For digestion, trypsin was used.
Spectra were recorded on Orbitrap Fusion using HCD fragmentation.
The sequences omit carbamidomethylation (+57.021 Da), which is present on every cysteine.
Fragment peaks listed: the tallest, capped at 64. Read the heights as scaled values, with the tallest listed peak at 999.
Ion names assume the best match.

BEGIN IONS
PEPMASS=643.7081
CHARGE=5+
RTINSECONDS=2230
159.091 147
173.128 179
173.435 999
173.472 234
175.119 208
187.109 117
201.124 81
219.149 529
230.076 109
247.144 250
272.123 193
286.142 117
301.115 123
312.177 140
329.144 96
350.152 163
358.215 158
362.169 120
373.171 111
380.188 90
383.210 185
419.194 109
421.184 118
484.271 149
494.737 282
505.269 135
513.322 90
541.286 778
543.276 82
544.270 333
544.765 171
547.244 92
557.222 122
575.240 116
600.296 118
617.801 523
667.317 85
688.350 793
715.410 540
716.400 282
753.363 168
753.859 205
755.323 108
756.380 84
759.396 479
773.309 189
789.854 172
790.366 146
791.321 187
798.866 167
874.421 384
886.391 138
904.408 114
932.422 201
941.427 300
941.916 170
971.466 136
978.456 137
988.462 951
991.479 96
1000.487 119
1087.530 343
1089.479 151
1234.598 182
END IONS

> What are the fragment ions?
y1: 175.119
y2: 312.177
y3: 383.210
y4: 484.271
y5: 541.286
y6: 688.350
y7: 759.396
y8: 874.421
y9: 988.462
y9++: 494.737
y10: 1087.530
y10++: 544.270
y11: 1234.598
y11++: 617.801
y14++: 753.363
b5: 575.240
b7: 791.321
b14++: 798.866
b17++: 941.427
b5-H2O: 557.222
b7-H2O: 773.309
b8-H2O: 886.391
b14-H2O++: 789.854
b17-H2O++: 932.422
int SL-CO: 173.128
int SL: 201.124
int VF-CO: 219.149
int ND: 230.076
int VF: 247.144
int GDV: 272.123
int LGD: 286.142
int NDA: 301.115
int VND: 329.144
int YW: 350.152
int SLGD: 373.171
int GDVF: 419.194
imm(W): 159.091
y14++ iso1: 753.859

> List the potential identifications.
1) ESKN[+0.9840]DSELGKYWASLGDVFVNDAFGTAHR - high, 95%

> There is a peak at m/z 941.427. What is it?
For m/z 941.427, the assignment is b17++: the first 17 residues (ESKNDSELGKYWASLGD), charge 2+.

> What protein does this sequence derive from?
Phosphoglycerate kinase (pgk, Q8RFN7), residues 127 to 155.

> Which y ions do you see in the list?
y1, y2, y3, y4, y5, y6, y7, y8, y9, y10, y11 and y14.